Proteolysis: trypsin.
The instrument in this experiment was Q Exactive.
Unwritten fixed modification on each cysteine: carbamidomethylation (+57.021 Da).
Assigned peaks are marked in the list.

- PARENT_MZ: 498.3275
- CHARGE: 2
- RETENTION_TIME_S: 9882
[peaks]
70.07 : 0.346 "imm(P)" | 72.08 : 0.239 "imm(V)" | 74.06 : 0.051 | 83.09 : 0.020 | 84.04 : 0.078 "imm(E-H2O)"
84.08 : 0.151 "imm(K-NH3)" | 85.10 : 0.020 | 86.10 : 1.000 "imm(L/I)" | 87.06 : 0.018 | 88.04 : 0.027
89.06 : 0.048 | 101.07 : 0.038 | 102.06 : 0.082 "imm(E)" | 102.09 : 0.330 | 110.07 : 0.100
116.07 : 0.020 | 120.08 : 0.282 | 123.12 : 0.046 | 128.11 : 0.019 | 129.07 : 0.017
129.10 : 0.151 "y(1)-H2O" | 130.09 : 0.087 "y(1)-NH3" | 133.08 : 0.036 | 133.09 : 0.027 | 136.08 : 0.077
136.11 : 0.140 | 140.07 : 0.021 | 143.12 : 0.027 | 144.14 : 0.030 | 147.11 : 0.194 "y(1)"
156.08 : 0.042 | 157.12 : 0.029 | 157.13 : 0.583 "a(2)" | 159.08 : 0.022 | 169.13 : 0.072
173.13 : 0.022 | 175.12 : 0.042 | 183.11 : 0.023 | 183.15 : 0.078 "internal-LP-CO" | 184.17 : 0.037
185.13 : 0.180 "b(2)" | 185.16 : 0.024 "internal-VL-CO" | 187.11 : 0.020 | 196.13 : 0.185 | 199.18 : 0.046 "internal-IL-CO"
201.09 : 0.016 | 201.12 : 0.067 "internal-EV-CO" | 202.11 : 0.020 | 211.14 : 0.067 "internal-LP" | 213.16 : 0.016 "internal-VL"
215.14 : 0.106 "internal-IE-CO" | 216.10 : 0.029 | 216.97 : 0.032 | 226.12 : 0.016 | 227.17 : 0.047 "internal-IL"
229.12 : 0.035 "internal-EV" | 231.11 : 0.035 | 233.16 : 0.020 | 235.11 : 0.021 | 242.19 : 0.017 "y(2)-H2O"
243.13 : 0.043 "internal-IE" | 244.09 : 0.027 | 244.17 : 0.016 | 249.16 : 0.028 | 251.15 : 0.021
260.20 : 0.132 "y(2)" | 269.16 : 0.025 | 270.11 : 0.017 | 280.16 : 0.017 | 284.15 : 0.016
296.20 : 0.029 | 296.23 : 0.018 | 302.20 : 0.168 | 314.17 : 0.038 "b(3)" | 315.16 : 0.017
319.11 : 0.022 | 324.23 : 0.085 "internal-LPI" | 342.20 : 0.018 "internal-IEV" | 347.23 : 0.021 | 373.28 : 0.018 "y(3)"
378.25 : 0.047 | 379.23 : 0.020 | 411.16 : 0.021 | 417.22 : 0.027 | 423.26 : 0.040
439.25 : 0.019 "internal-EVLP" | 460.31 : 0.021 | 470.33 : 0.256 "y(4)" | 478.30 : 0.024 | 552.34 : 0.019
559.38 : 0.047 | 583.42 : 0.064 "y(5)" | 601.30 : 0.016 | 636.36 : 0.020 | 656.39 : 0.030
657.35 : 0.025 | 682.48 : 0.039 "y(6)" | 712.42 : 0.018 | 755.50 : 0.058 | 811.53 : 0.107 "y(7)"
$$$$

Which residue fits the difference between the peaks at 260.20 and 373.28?
The separation is 113.08, consistent with leucine or isoleucine (L/I) at residue mass 113.08.

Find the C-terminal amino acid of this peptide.
Lysine, K.

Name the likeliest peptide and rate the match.
AIEVLPILK - very high